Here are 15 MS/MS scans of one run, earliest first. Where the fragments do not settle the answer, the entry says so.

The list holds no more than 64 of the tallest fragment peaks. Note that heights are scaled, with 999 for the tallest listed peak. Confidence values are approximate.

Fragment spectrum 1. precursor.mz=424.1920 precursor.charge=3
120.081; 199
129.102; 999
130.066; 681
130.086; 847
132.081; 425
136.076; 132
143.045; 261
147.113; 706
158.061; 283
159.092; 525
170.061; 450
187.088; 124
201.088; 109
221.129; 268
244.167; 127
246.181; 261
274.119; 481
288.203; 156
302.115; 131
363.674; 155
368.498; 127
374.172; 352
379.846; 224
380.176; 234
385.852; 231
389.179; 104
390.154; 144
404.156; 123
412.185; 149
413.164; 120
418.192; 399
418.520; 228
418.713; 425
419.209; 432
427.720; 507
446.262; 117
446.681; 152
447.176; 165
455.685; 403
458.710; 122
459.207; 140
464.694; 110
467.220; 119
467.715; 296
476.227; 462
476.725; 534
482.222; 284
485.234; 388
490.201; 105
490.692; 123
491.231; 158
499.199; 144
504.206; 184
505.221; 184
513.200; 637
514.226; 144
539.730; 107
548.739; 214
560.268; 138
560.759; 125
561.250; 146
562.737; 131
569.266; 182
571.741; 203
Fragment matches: 129.102 y1-H2O, 130.086 y1-NH3, 147.113 y1, 513.200 b8²⁺, 476.725 y8-NH3²⁺, 159.092 imm(W), 427.720 y7²⁺, 274.119 a2, 476.227 y8-H2O²⁺, 419.209 y7-NH3²⁺, 418.713 y7-H2O²⁺, 418.192 prec-H2O³⁺, 485.234 y8²⁺, 246.181 y2, 385.852 y9³⁺, 418.520 prec-NH3³⁺, 569.266 y9-H2O²⁺, 363.674 y6²⁺, 562.737 b9²⁺, 302.115 b2, 404.156 b6-H2O²⁺, 413.164 b6²⁺, 446.262 y4, 201.088 internal AE
Peptide matches:
* DWDKLEAEVK + a calcium ion in place of two protons (+37.947 Da) (site open) (very likely, 90%)

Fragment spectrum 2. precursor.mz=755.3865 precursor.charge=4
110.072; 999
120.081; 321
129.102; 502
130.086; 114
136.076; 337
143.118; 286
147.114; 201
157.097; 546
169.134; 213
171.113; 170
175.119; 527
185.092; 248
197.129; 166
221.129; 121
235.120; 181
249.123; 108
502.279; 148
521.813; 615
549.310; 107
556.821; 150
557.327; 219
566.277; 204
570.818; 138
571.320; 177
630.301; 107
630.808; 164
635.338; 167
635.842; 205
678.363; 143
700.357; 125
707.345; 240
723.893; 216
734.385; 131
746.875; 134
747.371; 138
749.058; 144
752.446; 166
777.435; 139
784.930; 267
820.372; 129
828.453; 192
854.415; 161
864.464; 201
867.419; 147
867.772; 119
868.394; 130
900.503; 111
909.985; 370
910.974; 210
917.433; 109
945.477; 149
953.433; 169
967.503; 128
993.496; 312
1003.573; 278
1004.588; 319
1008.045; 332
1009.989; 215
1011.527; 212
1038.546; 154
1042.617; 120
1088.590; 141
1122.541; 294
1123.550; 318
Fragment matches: 110.072 imm(H), 521.813 y9²⁺, 157.097 a2, 175.119 y1, 909.985 y16²⁺, 136.076 imm(Y), 1008.045 y18²⁺, 120.081 imm(F), 1122.541 b21²⁺, 784.930 y14²⁺, 185.092 b2, 828.453 y15²⁺, 571.320 y10-NH3²⁺ 13C, 945.477 y25³⁺, 570.818 y10-NH3²⁺, 1042.617 y9
Peptide matches:
* SPPHATFEHPVYSPSNLN(deam)GLPRPFVTR (very likely, 85%)
* anything else (long shot, 15%)

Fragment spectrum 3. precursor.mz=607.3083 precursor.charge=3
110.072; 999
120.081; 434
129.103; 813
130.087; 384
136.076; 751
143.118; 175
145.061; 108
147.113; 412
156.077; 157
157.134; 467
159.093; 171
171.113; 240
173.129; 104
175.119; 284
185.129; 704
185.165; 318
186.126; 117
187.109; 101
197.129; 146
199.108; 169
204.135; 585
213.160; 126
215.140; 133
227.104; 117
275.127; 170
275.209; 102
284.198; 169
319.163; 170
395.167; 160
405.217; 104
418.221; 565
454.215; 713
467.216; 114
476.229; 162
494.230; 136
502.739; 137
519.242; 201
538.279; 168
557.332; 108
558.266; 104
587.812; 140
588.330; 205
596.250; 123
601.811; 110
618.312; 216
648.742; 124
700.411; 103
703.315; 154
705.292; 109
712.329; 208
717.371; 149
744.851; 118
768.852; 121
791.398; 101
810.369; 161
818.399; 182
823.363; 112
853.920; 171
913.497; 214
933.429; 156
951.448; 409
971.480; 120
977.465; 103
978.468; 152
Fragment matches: 129.103 y1-H2O, 185.129 b2, 204.135 y2, 157.134 a2, 147.113 y1, 130.087 y1-NH3, 618.312 y6, 913.497 y9, 712.329 y14²⁺, 519.242 y5, 818.399 y16²⁺, 853.920 y17²⁺, 319.163 y3, 284.198 b3, 703.315 y14-H2O²⁺, 717.371 y7, 187.109 y2-NH3
Peptide matches:
* IAVITQGADPVVVAEDGK plus a calcium ion in place of two protons (+37.947 Da), site not determined (very likely, 90%)

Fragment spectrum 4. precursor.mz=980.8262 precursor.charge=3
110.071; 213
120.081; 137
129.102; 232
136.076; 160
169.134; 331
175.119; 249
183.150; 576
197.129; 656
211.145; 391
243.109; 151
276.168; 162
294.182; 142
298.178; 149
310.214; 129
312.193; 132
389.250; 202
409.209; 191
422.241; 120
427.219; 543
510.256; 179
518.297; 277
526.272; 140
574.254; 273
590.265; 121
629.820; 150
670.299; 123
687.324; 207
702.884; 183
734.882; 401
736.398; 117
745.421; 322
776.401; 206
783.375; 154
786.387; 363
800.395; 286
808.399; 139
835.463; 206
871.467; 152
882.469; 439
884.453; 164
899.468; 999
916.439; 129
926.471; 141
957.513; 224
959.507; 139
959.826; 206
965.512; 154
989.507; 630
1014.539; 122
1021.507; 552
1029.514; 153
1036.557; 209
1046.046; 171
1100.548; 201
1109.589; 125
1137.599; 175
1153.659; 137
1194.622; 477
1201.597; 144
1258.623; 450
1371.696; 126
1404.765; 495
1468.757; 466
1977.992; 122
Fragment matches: 899.468 b9, 197.129 b2, 1021.507 y18²⁺, 427.219 internal PLTD, 882.469 y7, 786.387 b8, 169.134 a2, 745.421 y6, 518.297 y4, 175.119 y1, 110.071 imm(H), 389.250 y3, 276.168 y2, 871.467 a9, 243.109 internal GNA, 298.178 internal PIS, 294.182 internal PLT-H2O, 526.272 b5-H2O, 808.399 y14²⁺, 312.193 internal PLT, 916.439 y16²⁺, 310.214 b3, 1109.589 b11
Peptide matches:
* VPISM(ox)GNALPLTDM(diox)PLGTAMHNIEITR (long shot, 20%)
* VPISM(ox)GNALPLTDMPLGTAM(diox)HNIEITR (long shot, 15%)
* anything else (likely, 65%)
The site of the modification is ambiguous.

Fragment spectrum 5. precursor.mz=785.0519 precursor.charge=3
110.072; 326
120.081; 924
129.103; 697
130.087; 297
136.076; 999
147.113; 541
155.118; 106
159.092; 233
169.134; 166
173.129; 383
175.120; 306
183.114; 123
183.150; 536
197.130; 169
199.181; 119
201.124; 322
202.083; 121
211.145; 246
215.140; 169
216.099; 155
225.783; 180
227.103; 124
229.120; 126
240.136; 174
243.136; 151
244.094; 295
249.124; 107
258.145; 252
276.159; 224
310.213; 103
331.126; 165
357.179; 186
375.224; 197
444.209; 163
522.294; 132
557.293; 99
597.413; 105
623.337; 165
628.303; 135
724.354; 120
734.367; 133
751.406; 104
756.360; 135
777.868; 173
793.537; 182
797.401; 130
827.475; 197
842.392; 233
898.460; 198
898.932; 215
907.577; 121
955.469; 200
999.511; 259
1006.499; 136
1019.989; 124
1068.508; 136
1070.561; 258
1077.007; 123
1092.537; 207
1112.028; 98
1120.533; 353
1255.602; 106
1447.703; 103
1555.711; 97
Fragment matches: no ion series assigned
Peptide matches: unknown

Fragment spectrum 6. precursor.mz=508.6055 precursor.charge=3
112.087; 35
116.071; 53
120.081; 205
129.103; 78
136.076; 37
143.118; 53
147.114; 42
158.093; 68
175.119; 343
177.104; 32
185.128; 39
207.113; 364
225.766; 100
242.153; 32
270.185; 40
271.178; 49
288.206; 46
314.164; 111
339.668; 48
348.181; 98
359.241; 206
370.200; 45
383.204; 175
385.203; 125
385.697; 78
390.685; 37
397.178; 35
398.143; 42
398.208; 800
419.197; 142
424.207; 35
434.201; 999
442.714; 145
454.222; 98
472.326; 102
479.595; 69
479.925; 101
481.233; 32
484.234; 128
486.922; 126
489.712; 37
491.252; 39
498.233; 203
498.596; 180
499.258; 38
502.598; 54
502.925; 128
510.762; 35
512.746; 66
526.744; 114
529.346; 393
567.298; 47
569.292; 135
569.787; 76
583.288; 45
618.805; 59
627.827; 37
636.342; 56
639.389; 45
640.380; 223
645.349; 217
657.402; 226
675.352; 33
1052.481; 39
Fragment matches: 529.346 y5, 207.113 a2, 175.119 y1, 657.402 y6, 640.380 y6-NH3, 645.349 y12²⁺, 359.241 y3, 120.081 imm(F), 502.925 prec-NH3³⁺, 472.326 y4, 479.925 y13³⁺ 13C, 454.222 y8²⁺, 479.595 y13³⁺, 158.093 y1-NH3, 636.342 y12-H2O²⁺, 502.598 prec-H2O³⁺, 271.178 y2-NH3, 567.298 y10²⁺, 288.206 y2, 1052.481 b10, 510.762 y9²⁺, 112.087 imm(R-NH3), 397.178 y7-NH3²⁺
Peptide matches:
* SFGVLIPDQGIALR, carrying a potassium ion in place of a proton (+37.956 Da) at an undetermined site (very likely, 90%)

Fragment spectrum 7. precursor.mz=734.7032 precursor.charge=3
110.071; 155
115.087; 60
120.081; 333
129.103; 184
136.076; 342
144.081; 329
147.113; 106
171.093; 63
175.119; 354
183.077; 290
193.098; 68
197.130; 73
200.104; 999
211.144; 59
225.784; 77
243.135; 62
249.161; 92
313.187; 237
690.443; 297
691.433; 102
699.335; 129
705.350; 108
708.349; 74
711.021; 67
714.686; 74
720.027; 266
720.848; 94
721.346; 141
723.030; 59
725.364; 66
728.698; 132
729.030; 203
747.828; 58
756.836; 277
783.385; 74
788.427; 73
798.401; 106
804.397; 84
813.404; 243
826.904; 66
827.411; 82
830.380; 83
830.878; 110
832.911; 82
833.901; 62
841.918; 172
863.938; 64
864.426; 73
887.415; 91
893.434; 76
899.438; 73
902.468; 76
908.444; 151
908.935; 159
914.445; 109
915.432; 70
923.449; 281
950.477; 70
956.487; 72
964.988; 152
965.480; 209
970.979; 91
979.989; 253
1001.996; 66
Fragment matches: 200.104 b2, 175.119 y1, 136.076 imm(Y), 120.081 imm(F), 690.443 y6, 183.077 b2-NH3, 813.404 y16²⁺, 313.187 b3, 729.030 prec-NH3³⁺, 728.698 prec-H2O³⁺, 804.397 y16-H2O²⁺, 956.487 b10-H2O, 1001.996 y19²⁺, 863.938 y17²⁺
Peptide matches:
* AQLYTPSVGGLSANDFIIAAR with a potassium ion in place of a proton (+37.956 Da) (unlocalised) (toss-up, 40%)
* anything else (toss-up, 60%)

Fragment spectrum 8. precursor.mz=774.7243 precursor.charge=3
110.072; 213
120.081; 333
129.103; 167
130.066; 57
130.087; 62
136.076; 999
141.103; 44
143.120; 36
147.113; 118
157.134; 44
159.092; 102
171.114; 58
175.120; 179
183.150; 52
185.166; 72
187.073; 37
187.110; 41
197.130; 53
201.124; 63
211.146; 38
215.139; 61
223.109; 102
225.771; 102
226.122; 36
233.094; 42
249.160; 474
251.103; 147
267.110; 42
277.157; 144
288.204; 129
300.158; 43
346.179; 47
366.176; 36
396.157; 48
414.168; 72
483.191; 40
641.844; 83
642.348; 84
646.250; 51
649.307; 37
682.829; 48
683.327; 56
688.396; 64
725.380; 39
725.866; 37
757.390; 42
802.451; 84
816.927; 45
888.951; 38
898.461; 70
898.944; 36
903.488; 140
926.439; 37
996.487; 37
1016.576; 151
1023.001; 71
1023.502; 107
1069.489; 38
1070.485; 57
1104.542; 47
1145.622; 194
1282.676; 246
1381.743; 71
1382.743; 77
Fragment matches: 136.076 imm(Y), 249.160 a2, 1282.676 y11, 110.072 imm(H), 1145.622 y10, 175.120 y1, 1016.576 y9, 251.103 internal YS, 277.157 b2, 903.488 y8, 288.204 y2, 1023.502 y17²⁺ 13C, 223.109 internal YS-CO, 642.348 y11²⁺ 13C, 802.451 y7, 641.844 y11²⁺, 1382.743 y12 13C, 414.168 internal YSY, 1381.743 y12, 1023.001 y17²⁺, 688.396 y6, 201.124 internal SL, 215.139 internal LT, 197.130 internal LT-H2O, 396.157 internal YSY-H2O, 1104.542 y18²⁺, 346.179 b3-H2O, 267.110 internal HE, 233.094 internal YS-H2O, 888.951 y15-H2O²⁺, 366.176 internal VHE
Peptide matches:
* LYSYYSYVHELTNSLAEIR selected as M+1 (near certain, 99%)

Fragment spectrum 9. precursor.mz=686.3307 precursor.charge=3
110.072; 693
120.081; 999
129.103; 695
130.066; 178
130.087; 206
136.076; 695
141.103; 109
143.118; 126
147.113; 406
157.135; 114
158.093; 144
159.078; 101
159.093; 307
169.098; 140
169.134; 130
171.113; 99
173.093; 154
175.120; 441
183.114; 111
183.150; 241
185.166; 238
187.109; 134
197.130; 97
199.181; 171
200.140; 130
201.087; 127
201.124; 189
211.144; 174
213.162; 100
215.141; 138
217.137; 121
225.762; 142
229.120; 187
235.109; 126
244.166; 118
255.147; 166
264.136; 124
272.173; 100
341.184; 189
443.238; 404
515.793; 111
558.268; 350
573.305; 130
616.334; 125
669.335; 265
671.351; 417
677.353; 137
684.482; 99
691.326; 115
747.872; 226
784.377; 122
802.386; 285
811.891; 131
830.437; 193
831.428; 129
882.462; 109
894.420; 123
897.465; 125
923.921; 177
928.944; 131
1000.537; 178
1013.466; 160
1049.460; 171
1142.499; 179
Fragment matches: 136.076 imm(Y), 175.120 y1, 671.351 y6, 443.238 y4, 558.268 y5, 802.386 y7, 747.872 y13²⁺, 1142.499 b10, 255.147 y2-NH3, 1013.466 b9, 173.093 a2, 158.093 y1-NH3, 811.891 y14²⁺, 928.944 y16²⁺, 201.087 b2, 897.465 y8-H2O, 784.377 y7-H2O, 691.326 y12²⁺, 272.173 y2
Peptide matches:
* EAAYQIISDELMLDGNPR and a sodium ion in place of a proton (+21.982 Da), position not fixed by the fragments (very likely, 90%)

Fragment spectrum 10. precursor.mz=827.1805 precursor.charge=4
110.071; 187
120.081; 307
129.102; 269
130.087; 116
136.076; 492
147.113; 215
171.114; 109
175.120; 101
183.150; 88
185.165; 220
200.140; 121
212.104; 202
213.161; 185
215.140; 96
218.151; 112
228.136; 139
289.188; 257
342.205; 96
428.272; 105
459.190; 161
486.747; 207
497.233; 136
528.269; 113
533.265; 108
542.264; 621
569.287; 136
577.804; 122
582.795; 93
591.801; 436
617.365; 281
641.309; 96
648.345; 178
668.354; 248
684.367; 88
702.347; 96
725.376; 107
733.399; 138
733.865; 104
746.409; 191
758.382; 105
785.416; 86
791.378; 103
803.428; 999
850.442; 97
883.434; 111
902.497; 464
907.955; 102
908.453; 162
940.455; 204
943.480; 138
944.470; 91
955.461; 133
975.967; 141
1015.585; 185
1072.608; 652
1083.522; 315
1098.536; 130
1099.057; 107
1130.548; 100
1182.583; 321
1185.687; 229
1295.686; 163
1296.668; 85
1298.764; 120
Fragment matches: no ion series assigned
Peptide matches: no reliable match

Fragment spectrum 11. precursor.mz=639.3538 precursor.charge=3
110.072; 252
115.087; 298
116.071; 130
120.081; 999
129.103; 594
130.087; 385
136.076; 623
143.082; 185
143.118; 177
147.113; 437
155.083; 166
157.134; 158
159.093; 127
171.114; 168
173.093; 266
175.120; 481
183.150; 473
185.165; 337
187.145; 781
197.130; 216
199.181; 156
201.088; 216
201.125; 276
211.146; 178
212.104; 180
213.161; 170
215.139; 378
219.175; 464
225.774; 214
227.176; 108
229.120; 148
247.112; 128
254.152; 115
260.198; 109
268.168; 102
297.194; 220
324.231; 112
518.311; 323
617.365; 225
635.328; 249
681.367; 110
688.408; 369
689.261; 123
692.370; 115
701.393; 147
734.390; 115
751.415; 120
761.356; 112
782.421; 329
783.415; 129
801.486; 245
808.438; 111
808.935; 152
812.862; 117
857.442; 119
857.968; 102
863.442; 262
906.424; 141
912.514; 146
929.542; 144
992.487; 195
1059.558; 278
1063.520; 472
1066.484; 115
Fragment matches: 120.081 imm(F), 129.103 y1-H2O, 147.113 y1, 130.087 y1-NH3, 688.408 y7, 801.486 y8, 617.365 y6, 912.514 y9-NH3, 929.542 y9, 761.356 b8, 260.198 y2
Peptide matches:
* GGP(ox)LSFADLIQIAASQALK (long shot, 25%)
* anything else (likely, 75%)

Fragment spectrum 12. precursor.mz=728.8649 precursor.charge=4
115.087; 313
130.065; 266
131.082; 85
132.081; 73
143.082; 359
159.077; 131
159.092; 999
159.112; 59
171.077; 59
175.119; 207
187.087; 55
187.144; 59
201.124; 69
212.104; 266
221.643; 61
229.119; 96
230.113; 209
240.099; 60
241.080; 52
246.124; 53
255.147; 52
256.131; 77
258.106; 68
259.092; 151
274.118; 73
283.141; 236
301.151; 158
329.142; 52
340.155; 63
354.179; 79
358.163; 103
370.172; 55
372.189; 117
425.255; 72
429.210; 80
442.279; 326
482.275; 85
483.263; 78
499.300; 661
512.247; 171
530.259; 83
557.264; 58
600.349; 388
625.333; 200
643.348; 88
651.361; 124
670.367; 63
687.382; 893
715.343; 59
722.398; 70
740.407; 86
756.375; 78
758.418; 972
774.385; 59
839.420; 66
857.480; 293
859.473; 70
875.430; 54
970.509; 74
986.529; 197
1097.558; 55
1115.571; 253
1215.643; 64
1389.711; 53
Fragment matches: 159.092 imm(W), 758.418 y8, 687.382 y7, 499.300 y5, 600.349 y6, 143.082 b2, 442.279 y4, 115.087 a2, 857.480 y9, 212.104 b3-H2O, 1115.571 y11, 283.141 b4-H2O, 230.113 b3, 175.119 y1, 986.529 y10, 512.247 b7-H2O, 301.151 b4, 259.092 internal EE, 159.077 internal AS, 372.189 b5, 358.163 internal VEE, 229.119 internal VE, 740.407 y8-H2O, 131.082 internal AS-CO, 482.275 y5-NH3, 530.259 b7, 429.210 b6, 354.179 b5-H2O, 256.131 internal TGP, 274.118 internal SW, 425.255 y4-NH3, 201.124 internal TV, 221.643 y4²⁺, 1097.558 y11-H2O, 246.124 internal SW-CO, 241.080 internal EE-H2O
Peptide matches:
* AASAAGTVM(ox)TLSSWATSSVEEVASTGPGIR selected as M+2 (likely, 80%)
* AASAAGTVMTLSSW(ox)ATSSVEEVASTGPGIR selected as M+2 (long shot, 20%)
The site of the modification is ambiguous.

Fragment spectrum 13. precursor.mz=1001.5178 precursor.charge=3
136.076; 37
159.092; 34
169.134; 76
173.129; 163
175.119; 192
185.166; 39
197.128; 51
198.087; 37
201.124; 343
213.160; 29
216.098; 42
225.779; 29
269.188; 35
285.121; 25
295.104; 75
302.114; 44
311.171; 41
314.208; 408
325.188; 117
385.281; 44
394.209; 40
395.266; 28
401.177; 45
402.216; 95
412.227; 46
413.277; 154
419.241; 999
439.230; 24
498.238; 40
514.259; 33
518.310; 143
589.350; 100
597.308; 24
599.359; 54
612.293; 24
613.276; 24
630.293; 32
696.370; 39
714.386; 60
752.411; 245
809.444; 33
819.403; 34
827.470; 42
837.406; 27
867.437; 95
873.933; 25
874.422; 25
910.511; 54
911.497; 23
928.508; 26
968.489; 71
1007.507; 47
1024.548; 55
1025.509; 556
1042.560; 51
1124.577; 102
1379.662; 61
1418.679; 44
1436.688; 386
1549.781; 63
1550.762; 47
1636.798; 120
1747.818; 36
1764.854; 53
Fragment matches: 419.241 y3, 1025.509 y9, 314.208 b3, 1436.688 y14, 201.124 b2, 752.411 y6, 175.119 y1, 173.129 a2, 413.277 b4, 518.310 y4, 1636.798 y16, 325.188 internal PVQ, 1124.577 y10, 589.350 y5, 867.437 y7, 402.216 y3-NH3, 169.134 internal PV-CO, 968.489 y8, 1549.781 y15, 1379.662 y13, 714.386 b6, 1024.548 b9-H2O, 599.359 b5, 910.511 b8-H2O, 1764.854 y17, 197.128 internal PV, 1042.560 b9, 1007.507 y9-H2O, 302.114 internal WD, 385.281 a4, 1418.679 y14-H2O, 827.470 b7, 216.098 internal TN, 311.171 internal NPV, 185.166 internal LV-CO, 696.370 b6-H2O, 198.087 internal TN-H2O, 136.076 imm(Y), 1747.818 y17-NH3, 159.092 imm(W), 213.160 internal LV, 395.266 b4-H2O, 928.508 b8, 874.422 y17-NH3²⁺, 873.933 y17-H2O²⁺, 439.230 internal NPVQ
Peptide matches:
* SLLVWDLTNPVQSLGD(-h2o)GTVGTDYAVPFR (toss-up, 50%)
* SLLVWDLTNPVQSLGDGT(-h2o)VGTDYAVPFR (toss-up, 40%)
The site of the modification is ambiguous.

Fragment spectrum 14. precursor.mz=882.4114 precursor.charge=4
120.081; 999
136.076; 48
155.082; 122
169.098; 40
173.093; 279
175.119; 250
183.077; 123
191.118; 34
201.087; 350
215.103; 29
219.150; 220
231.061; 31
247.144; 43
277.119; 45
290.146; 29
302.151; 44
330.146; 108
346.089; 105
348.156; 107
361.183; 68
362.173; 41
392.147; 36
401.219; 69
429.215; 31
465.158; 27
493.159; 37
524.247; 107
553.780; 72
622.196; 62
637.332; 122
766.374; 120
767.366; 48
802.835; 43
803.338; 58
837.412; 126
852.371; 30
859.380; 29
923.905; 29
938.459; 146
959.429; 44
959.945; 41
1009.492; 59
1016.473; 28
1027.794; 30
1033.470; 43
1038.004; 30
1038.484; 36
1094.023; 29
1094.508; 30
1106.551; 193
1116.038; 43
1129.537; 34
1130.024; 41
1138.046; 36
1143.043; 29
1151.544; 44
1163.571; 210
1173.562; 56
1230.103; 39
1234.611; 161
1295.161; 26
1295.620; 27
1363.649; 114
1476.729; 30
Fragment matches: 120.081 imm(F), 201.087 b2, 173.093 a2, 175.119 y1, 219.150 internal FV-CO, 1163.571 y11, 1106.551 y10, 1234.611 y12, 938.459 y8, 837.412 y7, 183.077 b2-H2O, 637.332 y5, 155.082 internal GP, 766.374 y6, 1363.649 y13, 330.146 b3-H2O, 524.247 y4, 348.156 b3, 346.089 internal DDD, 553.780 y10²⁺, 361.183 y3, 1009.492 y9, 1173.562 y22²⁺, 136.076 imm(Y), 277.119 internal FE, 247.144 internal FV, 362.173 internal FVD, 169.098 internal PA, 1230.103 y23²⁺, 493.159 internal DDDF, 392.147 internal DFE, 1138.046 y21²⁺, 1129.537 y21-NH3²⁺, 231.061 internal DD, 429.215 b4-H2O, 1476.729 y14, 215.103 internal VD, 290.146 y2, 1094.023 y20-NH3²⁺
Peptide matches:
* EAFVDDDFELAAELYTQAIEAGPATAELYADR with a sodium ion in place of a proton (+21.982 Da) (unlocalised) (very likely, 90%)

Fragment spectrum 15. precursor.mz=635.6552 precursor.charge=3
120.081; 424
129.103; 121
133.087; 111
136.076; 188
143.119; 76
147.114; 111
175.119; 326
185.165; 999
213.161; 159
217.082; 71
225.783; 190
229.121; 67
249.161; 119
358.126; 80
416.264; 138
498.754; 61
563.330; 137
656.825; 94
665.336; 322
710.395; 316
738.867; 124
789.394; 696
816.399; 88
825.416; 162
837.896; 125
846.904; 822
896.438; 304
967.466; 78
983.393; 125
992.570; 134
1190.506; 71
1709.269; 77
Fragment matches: no ion series assigned
Peptide matches: unidentified

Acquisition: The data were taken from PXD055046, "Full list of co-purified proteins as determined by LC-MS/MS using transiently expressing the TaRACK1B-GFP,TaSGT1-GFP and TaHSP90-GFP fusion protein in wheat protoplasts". In terms of species, the sample is from Triticum aestivum. The enzyme used for digestion was trypsin. The data were collected using HCD fragmentation.